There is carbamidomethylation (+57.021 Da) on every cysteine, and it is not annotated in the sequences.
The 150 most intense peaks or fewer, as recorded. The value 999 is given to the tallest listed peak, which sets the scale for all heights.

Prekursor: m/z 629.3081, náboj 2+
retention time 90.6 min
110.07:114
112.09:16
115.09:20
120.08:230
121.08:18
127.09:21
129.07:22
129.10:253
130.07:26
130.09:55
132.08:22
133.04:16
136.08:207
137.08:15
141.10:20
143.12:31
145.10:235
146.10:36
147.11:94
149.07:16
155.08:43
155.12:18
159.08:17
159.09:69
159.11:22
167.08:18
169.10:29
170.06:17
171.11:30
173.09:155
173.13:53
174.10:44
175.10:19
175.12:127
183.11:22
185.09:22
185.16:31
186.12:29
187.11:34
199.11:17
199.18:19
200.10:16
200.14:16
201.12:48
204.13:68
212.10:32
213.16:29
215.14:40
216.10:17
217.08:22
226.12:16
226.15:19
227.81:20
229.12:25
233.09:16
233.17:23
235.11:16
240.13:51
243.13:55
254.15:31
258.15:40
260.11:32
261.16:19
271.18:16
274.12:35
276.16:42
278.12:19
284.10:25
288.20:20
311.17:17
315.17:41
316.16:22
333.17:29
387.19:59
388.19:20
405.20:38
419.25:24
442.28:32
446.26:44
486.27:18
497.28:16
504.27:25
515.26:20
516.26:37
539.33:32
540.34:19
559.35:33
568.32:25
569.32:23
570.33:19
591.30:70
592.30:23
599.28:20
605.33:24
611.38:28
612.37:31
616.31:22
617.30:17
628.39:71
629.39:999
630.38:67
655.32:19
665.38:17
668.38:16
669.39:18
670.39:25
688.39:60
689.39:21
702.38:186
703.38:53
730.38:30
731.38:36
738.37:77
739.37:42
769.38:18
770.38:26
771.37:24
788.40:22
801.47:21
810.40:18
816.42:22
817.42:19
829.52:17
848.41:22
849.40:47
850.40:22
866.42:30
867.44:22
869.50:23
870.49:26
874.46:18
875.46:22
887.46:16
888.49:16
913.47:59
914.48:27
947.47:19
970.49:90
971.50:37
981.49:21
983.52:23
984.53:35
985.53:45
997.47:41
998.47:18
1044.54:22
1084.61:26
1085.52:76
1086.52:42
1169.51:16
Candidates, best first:
  TADGPNPWMLR | 99%
Elemental formula: C55H84N16O16S
Calculated monoisotopic mass: 1256.5972 Da
Error: +3.5 ppm
Intensity explained: 21%
Cleavages seen: 9 of 10
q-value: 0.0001
Neutral mass: 1256.602 Da
What each peak is: imm. R-NH3 at 112.09, a2 at 145.10, a2+i at 146.10, b2-H2O at 155.08, imm. W at 159.09, b2 at 173.09, b2+i at 174.10, y1 at 175.12, y2-NH3 at 271.18, y2 at 288.20, y3 at 419.25, y4 at 605.33, y5 at 702.38, y5+i at 703.38, y6 at 816.42, y6+i at 817.42, y7 at 913.47, y7+i at 914.48, y8 at 970.49, y8+i at 971.50, y9 at 1085.52, y9+i at 1086.52

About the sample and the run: Sample from Mus musculus. The protease used was trypsin. Spectra were acquired by HCD fragmentation; the instrument was Orbitrap Exploris 480.